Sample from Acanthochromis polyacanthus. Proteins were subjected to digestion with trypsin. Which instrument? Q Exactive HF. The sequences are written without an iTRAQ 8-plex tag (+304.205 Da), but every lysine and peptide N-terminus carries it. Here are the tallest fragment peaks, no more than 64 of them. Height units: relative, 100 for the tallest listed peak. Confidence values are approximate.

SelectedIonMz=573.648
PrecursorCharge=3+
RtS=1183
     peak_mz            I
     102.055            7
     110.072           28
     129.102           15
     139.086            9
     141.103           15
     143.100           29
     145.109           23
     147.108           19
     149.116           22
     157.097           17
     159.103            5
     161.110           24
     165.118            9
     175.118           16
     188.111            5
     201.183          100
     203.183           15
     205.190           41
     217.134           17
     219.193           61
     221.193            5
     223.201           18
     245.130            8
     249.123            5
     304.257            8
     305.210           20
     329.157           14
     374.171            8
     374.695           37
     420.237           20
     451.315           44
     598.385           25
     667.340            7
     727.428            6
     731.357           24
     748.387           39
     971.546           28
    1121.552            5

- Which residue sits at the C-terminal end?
  Lysine, K.

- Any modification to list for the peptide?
  None to report.

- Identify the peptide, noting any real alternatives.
  DRGDPFEFK [99%]

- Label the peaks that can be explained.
  102.055	imm E
305.210	cleaved tag
329.157	internal-RGD
374.171	internal-PFE
374.695	b4^2
420.237	b1
451.315	y1
598.385	y2
727.428	y3
731.357	b4-17
748.387	b4
971.546	y5
1121.552	b7

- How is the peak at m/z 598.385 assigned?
  The ion y2 gives the peak at m/z 598.385; it corresponds to the last 2 residues (FK), charge 1+.

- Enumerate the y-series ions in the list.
  y1, y2, y3 and y5.